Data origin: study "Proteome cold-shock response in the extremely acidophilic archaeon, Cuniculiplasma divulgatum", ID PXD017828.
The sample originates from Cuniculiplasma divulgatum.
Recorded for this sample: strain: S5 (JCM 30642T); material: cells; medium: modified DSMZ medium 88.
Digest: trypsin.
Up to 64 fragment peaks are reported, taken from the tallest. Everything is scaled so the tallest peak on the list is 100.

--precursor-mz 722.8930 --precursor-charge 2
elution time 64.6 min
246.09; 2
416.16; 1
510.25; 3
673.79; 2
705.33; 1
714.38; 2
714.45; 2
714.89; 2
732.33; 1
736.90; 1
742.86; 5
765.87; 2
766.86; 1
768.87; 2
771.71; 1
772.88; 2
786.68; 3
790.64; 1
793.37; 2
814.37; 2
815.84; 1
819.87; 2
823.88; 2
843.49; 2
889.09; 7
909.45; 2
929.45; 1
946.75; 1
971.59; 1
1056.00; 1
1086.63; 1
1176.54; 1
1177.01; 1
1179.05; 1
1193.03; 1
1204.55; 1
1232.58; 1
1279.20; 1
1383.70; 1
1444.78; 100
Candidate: MNLDKEALEILR
Estimated confidence: 80%
Peak annotations: b2 (246.09) | parent-NH3^2 (714.38) | y6 (714.45) | y7 (843.49) | y8 (971.59) | y9 (1086.63) | parent (1444.78)